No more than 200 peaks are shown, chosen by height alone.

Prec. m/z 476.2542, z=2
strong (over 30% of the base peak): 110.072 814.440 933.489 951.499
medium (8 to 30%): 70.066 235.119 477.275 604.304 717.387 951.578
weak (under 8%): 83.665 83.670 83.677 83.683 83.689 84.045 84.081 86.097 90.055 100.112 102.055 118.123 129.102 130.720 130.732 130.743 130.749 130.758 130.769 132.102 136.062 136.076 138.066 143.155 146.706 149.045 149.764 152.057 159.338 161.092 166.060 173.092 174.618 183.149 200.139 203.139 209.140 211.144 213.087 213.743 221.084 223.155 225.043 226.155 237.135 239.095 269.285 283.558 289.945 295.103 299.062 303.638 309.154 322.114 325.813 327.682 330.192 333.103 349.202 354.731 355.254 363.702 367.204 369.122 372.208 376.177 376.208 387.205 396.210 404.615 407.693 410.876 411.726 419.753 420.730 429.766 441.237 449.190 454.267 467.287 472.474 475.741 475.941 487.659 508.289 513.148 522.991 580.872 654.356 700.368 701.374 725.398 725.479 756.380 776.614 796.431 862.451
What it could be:
1. HPLSRAEAA, 98%
PTMs: none | Backbone bonds with an ion: 5 of 8 | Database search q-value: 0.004 | Protein's organism: Homo sapiens | Observed mass: 950.494 Da | Residues the ladder does not order: S4-E7
Explained peaks:
mz,ion
814.44,y8
110.07,H immonium
951.50,prec
717.39,y7
604.30,y6
235.12,b2
70.07,P immonium
862.45,b8
183.15,int(PL-CO)
86.10,L/I immonium
654.36,int(PLSRAE)
330.19,b3-H2O
211.14,int(PL)
161.09,y2
90.06,y1
396.21,b7++
102.06,E immonium
796.43,y8-H2O
84.05,E-H2O immonium
387.21,b7-H2O++

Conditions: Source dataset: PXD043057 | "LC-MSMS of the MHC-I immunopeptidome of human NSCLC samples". The sample is from Homo sapiens. The sample: material: lung tumor tissue; clinical group: non-small cell lung carcinoma; extract: MHC class I immunoprecipitation (W6/32), eluted peptides. Proteolytic digestion was not part of the sample preparation. Note that the instrument was orbitrap.